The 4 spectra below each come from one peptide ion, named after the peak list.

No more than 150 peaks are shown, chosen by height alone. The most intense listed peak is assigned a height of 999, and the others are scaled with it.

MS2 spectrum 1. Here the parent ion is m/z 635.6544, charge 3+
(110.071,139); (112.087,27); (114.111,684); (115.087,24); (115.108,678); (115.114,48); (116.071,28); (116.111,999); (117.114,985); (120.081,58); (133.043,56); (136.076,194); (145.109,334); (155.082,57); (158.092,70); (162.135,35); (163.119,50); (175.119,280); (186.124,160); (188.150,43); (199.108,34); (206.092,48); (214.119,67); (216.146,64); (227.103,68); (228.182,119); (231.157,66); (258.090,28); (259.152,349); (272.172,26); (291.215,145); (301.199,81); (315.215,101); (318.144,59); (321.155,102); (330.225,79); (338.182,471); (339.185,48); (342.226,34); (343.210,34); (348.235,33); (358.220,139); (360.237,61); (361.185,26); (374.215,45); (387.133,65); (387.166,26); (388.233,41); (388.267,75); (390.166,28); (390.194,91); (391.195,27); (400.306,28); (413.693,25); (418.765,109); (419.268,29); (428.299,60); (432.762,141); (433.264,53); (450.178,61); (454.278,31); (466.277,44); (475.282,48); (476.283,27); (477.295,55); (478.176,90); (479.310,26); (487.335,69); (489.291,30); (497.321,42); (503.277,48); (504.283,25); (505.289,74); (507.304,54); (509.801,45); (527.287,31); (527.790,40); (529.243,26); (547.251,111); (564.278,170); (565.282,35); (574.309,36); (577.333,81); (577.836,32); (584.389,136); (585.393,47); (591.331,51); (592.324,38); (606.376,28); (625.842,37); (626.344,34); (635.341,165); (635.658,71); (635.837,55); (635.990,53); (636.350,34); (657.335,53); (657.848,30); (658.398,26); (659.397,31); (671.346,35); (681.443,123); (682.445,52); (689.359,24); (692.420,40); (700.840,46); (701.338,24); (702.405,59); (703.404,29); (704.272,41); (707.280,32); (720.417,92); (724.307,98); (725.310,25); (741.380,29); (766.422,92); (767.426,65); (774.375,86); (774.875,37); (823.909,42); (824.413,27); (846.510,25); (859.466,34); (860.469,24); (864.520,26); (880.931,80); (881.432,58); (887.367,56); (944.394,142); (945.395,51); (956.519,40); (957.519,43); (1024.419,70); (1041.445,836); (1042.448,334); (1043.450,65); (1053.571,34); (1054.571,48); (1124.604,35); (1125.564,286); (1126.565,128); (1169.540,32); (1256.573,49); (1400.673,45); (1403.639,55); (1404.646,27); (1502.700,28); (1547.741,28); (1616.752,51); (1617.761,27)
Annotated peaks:
ion	m/z
y(1) +R	175.12
y(2) +Y	338.18
y(4) +PE	564.28
y(5) +C(cam)	724.31
y(6) +Y	887.37
y(7) +G	944.39
y(8) +P	1041.45
y(10) +SK(itraq4)	1400.67
y(10) 2+	700.84
y(11) +F	1547.74
y(11) 2+	774.38
y(12) 2+ +V	823.91
b(1) +(itraq4)-N	259.15
b(2) +V	358.22
b(3) +F	505.29
b(4) +S	592.32
b(5) +K(itraq4)	864.52
b(5) 2+	432.76
b(7) 2+ +PG	509.80
b(8) 2+ +Y	591.33
b(9) 2+ +C(cam)	671.35
y(1)-NH3	158.09
y(2)-NH3	321.16
y(4)-NH3	547.25
y(5)-NH3	707.28
y(8)-NH3	1024.42
b(4)-H2O	574.31
b(5)-H2O	846.51
a(1)	231.16
a(2)	330.23
a(3)	477.30
p 3+	635.66
PG internal	155.08
PE-CO internal	199.11
PE internal	227.10
C(cam)P internal	258.09
PGY internal	318.14
SK(itraq4)-H2O internal	342.23
SK(itraq4) internal	360.24
C(cam)PE internal	387.13
PEY internal	390.17
PGYC(cam) internal	478.18
FSK(itraq4)-H2O internal	489.29
FSK(itraq4) internal	507.30
VFSK(itraq4) internal	606.38
PGYC(cam)PE internal	704.27
imm. R-NH3	112.09
imm. F	120.08
imm. C(cam)	133.04
imm. Y	136.08
whole tag	145.11
reporter ion	114.11
reporter ion	115.11
reporter ion	115.11
reporter ion	116.11
reporter ion	117.11
y(2) M+1	339.19
b(5) 2+ M+1	433.26
y(4) M+1	565.28
p 3+ M+1	635.99
y(10) 2+ M+1	701.34
y(5) M+1	725.31
y(11) 2+ M+1	774.88
y(12) 2+ M+1	824.41
y(7) M+1	945.40
y(8) M+1	1042.45
y(8) M+2	1043.45
Ranking:
* (itraq4)-NVFSK(itraq4)PGYC(cam)PEYR [99%]
Monoisotopic mass: 1903.9494 Da | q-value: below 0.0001 | Order taken from the database: P10-E11

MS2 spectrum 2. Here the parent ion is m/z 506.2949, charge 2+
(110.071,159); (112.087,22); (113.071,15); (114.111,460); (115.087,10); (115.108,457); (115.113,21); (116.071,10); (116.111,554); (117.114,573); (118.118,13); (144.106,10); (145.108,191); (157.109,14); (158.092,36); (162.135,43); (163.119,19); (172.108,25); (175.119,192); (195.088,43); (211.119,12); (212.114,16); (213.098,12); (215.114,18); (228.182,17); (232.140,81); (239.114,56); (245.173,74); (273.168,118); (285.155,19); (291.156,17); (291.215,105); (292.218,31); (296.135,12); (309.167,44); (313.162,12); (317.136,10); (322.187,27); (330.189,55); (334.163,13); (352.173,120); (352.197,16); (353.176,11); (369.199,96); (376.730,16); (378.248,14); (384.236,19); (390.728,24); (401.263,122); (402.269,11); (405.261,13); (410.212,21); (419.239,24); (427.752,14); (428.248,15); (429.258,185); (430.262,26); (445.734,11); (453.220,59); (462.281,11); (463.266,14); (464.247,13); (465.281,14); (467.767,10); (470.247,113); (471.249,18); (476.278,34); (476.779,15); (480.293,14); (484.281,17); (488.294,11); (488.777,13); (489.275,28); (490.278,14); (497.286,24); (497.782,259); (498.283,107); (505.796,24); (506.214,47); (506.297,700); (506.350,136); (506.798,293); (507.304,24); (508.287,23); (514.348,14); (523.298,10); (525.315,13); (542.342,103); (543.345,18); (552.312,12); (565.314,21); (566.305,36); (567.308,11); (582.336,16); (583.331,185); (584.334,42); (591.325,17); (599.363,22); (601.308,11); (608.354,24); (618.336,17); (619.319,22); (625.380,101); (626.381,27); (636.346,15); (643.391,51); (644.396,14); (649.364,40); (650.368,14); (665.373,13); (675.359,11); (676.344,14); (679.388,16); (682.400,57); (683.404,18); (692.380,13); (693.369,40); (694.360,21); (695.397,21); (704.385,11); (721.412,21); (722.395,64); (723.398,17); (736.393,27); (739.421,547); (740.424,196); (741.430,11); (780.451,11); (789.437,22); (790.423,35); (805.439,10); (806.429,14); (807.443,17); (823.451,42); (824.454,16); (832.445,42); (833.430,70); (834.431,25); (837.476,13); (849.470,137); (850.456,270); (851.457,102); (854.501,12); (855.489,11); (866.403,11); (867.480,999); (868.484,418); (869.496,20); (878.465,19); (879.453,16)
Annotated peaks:
ion	m/z
y(1) +R	175.12
y(2) +G	232.14
y(3) +H	369.20
y(4) +T	470.25
y(5) +L	583.33
y(6) +V	682.40
y(7) +G	739.42
b(1) +(itraq4)-Q	273.17
b(2) +G	330.19
b(3) +V	429.26
b(4) +L	542.34
b(5) +T	643.39
b(6) +H	780.45
b(6) 2+	390.73
b(7) +G	837.48
b(7) 2+	419.24
y(1)-H2O	157.11
y(1)-NH3	158.09
y(2)-NH3	215.11
y(3)-NH3	352.17
y(4)-NH3	453.22
y(5)-NH3	566.31
y(6)-NH3	665.37
y(7)-H2O	721.41
y(7)-NH3	722.40
b(2)-NH3	313.16
b(4)-NH3	525.32
b(5)-H2O	625.38
a(1)	245.17
a(3)	401.26
a(4)	514.35
p-H2O 2+	497.29
p-NH3 2+	497.78
p 2+	506.30
HG internal	195.09
TH-CO internal	211.12
TH internal	239.11
THG internal	296.14
LTH internal	352.20
imm. H	110.07
imm. R-NH3	112.09
whole tag	145.11
reporter ion	114.11
reporter ion	115.11
reporter ion	115.11
reporter ion	116.11
reporter ion	117.11
reporter ion M+1	118.12
y(3)-NH3 M+1	353.18
a(3) M+1	402.27
b(3) M+1	430.26
y(4) M+1	471.25
p-NH3 2+ M+1	498.28
p 2+ M+1	506.80
p 2+ M+2	507.30
b(4) M+1	543.35
y(5)-NH3 M+1	567.31
y(5) M+1	584.33
b(5)-H2O M+1	626.38
b(5) M+1	644.40
y(6) M+1	683.40
y(7)-NH3 M+1	723.40
y(7) M+1	740.42
y(7) M+2	741.43
Ranking:
* (itraq4)-QGVLTHGR [99%]
Monoisotopic mass: 1010.5743 Da | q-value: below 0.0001 | Order taken from the database: none

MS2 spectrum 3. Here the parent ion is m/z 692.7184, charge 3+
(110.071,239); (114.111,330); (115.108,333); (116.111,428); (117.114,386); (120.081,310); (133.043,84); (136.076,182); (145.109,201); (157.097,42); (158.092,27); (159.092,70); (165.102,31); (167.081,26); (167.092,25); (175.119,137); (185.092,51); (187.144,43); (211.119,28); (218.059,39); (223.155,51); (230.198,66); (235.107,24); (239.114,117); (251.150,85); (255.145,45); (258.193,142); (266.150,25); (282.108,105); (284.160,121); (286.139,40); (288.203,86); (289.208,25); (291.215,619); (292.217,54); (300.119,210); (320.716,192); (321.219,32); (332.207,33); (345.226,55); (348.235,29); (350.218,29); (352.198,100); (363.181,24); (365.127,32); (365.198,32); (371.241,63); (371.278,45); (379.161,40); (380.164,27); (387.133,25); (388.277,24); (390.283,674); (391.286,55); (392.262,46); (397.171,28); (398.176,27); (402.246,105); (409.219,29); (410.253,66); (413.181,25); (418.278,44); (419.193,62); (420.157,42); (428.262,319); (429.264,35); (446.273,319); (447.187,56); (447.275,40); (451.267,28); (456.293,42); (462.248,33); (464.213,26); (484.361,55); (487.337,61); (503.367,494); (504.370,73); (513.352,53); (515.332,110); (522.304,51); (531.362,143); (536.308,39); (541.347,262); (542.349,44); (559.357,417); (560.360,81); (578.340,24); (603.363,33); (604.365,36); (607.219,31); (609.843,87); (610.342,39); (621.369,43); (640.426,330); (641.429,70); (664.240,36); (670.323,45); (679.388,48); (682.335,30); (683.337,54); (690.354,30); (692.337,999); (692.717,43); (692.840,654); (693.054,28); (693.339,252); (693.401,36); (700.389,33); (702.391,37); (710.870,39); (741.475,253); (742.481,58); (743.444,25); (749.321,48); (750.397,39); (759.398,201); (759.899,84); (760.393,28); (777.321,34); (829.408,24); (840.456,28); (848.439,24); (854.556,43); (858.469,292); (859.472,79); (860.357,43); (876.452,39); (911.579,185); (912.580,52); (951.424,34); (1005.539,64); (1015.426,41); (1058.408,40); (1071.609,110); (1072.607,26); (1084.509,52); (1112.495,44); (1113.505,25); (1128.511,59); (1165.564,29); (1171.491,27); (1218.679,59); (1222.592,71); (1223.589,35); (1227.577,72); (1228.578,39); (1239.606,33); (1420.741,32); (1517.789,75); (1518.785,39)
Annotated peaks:
ion	m/z
y(1) +K(itraq4)	291.22
y(2) +V	390.28
y(3) +L	503.37
y(4) +H	640.43
y(4) 2+	320.72
y(5) +T	741.48
y(5) 2+	371.24
y(6) +L	854.56
y(7) +G	911.58
y(7) 2+	456.29
y(8) +C(cam)	1071.61
y(8) 2+	536.31
y(9) +F	1218.68
y(9) 2+	609.84
y(11) +SD	1420.74
y(11) 2+	710.87
y(12) +P	1517.79
y(12) 2+	759.40
b(1) +(itraq4)-L	258.19
b(2) +S	345.23
b(3) +T	446.27
b(4) +L	559.36
b(6) +PS	743.44
b(7) +D	858.47
b(8) +F	1005.54
b(9) +C(cam)	1165.56
b(10) +G	1222.59
y(12)-H2O 2+	750.40
b(3)-H2O	428.26
b(4)-H2O	541.35
b(7)-H2O	840.46
a(1)	230.20
a(3)	418.28
a(4)	531.36
p 3+	692.72
PS-CO internal	157.10
PS-H2O internal	167.08
PS internal	185.09
TH-CO internal	211.12
C(cam)G internal	218.06
HL-CO internal	223.16
TH internal	239.11
HL internal	251.15
PSD-H2O internal	282.11
PSD internal	300.12
HLV internal	350.22
LTH internal	352.20
FC(cam)G internal	365.13
GLTH internal	409.22
PSDF internal	447.19
THLV internal	451.27
PSDFC(cam) internal	607.22
PSDFC(cam)G internal	664.24
imm. H	110.07
imm. F	120.08
imm. C(cam)	133.04
whole tag	145.11
reporter ion	114.11
reporter ion	115.11
reporter ion	116.11
reporter ion	117.11
y(1) M+1	292.22
y(4) 2+ M+1	321.22
y(2) M+1	391.29
b(3)-H2O M+1	429.26
b(3) M+1	447.28
y(3) M+1	504.37
b(4)-H2O M+1	542.35
b(4) M+1	560.36
y(9) 2+ M+1	610.34
y(4) M+1	641.43
p 3+ M+1	693.05
y(5) M+1	742.48
y(12) 2+ M+1	759.90
b(7) M+1	859.47
y(7) M+1	912.58
y(8) M+1	1072.61
b(10) M+1	1223.59
y(12) M+1	1518.79
Ranking:
* (itraq4)-LSTLPSDFC(cam)GLTHLVK(itraq4) [99%]
Monoisotopic mass: 2075.1329 Da | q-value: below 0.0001 | Order taken from the database: none

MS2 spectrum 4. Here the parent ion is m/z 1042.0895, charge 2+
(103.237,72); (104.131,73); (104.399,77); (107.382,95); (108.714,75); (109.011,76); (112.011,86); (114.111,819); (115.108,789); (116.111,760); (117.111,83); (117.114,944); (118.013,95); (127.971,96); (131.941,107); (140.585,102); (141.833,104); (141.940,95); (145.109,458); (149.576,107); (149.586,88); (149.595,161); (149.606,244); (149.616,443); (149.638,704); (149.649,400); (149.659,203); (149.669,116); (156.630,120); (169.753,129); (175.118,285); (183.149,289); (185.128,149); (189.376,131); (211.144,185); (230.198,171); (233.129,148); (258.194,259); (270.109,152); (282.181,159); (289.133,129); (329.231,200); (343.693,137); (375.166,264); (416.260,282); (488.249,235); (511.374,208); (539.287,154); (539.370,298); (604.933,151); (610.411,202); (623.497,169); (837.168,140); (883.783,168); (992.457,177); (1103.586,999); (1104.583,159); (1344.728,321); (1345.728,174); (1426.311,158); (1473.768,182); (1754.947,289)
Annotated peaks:
ion	m/z
y(1) +R	175.12
y(3) +LQ	416.26
y(9)	1103.59
y(12) +GAL	1344.73
y(13) +E	1473.77
y(16) +PLA	1754.95
b(1) +(itraq4)-I	258.19
b(2) +A	329.23
b(4) +PL	539.37
b(5) +A	610.41
a(1)	230.20
a(4)	511.37
APL internal	282.18
PYN internal	375.17
LPYN internal	488.25
PLAEGA internal	539.29
whole tag	145.11
reporter ion	114.11
reporter ion	115.11
reporter ion	116.11
reporter ion	117.11
reporter ion	117.11
y(9) M+1	1104.58
y(12) M+1	1345.73
Ranking:
* (itraq4)-IAPLAEGALPYNLAELQR [90%]
Monoisotopic mass: 2082.1595 Da | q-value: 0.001 | Order taken from the database: P3-L4, G7-L9, P10-E15, L16-Q17

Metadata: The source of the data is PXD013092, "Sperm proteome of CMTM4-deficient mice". Sample organism: Mus musculus. Recorded for this sample: material: sperm; itraq mix: Cmtm4 knockout and wild type. enzyme=trypsin. Recorded on Q Exactive.